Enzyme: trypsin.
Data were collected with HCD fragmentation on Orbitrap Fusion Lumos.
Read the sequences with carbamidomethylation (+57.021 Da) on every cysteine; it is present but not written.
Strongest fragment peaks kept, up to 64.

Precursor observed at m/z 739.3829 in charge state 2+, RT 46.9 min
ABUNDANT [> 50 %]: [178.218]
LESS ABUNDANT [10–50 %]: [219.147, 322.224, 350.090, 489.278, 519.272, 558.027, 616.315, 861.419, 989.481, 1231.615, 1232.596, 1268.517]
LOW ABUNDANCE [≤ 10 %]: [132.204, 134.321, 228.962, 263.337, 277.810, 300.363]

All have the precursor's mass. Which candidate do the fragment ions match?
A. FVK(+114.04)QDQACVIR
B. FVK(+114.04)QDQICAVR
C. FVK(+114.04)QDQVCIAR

FVK(+114.04)QDQVCIAR (C). A count of matched b and y ions gives 5 for A, 5 for B and 7 for C.

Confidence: high
Labelled peaks:
219.147  a2
489.278  b3
519.272  y4
616.315  y9^2
861.419  y7
989.481  y8
1231.615  y9
1232.596  b9